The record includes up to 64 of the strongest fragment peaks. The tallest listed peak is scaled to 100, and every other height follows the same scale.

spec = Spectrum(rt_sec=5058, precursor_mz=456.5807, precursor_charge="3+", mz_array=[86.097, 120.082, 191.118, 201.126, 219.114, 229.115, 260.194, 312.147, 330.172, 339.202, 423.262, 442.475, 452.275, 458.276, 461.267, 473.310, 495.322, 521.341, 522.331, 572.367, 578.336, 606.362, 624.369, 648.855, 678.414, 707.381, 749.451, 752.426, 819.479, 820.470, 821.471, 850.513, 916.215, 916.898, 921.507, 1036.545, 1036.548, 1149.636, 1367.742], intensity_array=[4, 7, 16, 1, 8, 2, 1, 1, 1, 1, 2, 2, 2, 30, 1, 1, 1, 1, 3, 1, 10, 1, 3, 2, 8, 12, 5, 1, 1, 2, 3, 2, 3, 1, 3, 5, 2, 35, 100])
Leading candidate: AFLDTLEGFAKR
Conf.: 99%
Modified residues: none
Molecular formula: C63H98N16O18
Monoisotopic mass: 1366.7245 Da
Mass error: -3.1 ppm
Intensity explained: 72%
Cleavages seen: 7 of 11
Neutral mass: 1366.720 Da
Order taken from the database: G8-R12
Peak identities:
86.097  imm L/I
120.082  imm F
191.118  a2
219.114  b2
461.267  y8^2
578.336  y5
648.855  y11^2
707.381  y6
820.470  y7
921.507  y8
1036.545  y9
1149.636  y10
1367.742  prec

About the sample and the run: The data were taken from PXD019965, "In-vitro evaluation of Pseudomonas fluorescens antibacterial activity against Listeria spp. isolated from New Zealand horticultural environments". The sample analysed here came from Pseudomonas fluorescens. Pseudomonas fluorescens isolates from an apple packhouse that inhibit Listeria on solid media were profiled by whole-cell lysate proteomics to compare secretion system proteins, especially the type VI secretion system, among strains. Four strains were analysed. The sample: material: cells; medium: BHI broth; time: 24 h growth; extract: whole-cell lysate, tryptic digest. The peptides result from digestion with trypsin. Measurements were performed with TripleTOF 6600 as the instrument.